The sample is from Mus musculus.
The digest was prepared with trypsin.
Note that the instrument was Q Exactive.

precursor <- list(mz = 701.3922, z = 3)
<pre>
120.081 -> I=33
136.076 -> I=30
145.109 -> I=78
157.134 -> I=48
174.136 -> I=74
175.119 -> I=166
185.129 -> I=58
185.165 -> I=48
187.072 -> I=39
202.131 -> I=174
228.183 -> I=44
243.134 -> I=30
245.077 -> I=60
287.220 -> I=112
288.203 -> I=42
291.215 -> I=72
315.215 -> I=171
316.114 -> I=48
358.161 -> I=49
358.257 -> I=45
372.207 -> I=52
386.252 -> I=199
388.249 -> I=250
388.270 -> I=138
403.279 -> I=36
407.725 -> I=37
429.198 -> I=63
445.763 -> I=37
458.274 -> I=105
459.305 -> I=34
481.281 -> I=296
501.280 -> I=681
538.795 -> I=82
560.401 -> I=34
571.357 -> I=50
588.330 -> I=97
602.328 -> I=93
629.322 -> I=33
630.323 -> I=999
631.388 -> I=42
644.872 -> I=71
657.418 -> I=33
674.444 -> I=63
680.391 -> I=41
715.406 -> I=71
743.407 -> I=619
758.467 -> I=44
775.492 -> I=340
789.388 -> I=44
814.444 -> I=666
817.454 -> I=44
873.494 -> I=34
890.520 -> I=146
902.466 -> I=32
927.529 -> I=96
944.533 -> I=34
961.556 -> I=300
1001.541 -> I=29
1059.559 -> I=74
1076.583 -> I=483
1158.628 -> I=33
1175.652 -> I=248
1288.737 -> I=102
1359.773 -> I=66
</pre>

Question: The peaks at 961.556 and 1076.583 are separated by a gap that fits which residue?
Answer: Observed 115.027, residue mass 115.027, matched to aspartate (D).

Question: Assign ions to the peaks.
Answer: 175.119 -> y1; 288.203 -> y2; 560.401 -> y3; 674.444 -> y4; 775.492 -> y5; 388.249 -> y5++; 890.520 -> y6; 445.763 -> y6++; 961.556 -> y7; 481.281 -> y7++; 1076.583 -> y8; 538.795 -> y8++; 1175.652 -> y9; 588.330 -> y9++; 1288.737 -> y10; 644.872 -> y10++; 1359.773 -> y11; 680.391 -> y11++; 202.131 -> b1; 315.215 -> b2; 386.252 -> b3; 501.280 -> b4; 630.323 -> b5; 743.407 -> b6; 814.444 -> b7; 927.529 -> b8; 657.418 -> y4-NH3; 758.467 -> y5-NH3; 873.494 -> y6-NH3; 944.533 -> y7-NH3; 1059.559 -> y8-NH3; 1158.628 -> y9-NH3; 174.136 -> a1; 287.220 -> a2; 358.257 -> a3; 602.328 -> a5; 157.134 -> LA-CO internal; 185.129 -> LA internal; 187.072 -> AD internal; 243.134 -> EL internal; 245.077 -> DE internal; 316.114 -> ADE internal; 358.161 -> DEL internal; 429.198 -> LADE internal; 145.109 -> whole tag

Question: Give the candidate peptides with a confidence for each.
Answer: (itraq4)-GLADELALVDADTNK(itraq4)LR
Estimated probability: 99%
Runners-up: none

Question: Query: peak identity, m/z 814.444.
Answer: The signal at m/z 814.444 is annotated b7: the first 7 residues (GLADELA), charge 1+.

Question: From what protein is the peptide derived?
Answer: L-lactate dehydrogenase C chain (Ldhc, P00342), residues 43 to 59 (other genes whose proteins hold it: 1).

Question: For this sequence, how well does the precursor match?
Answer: Since the calculated m/z is 701.3947, the error works out to -3.6 ppm.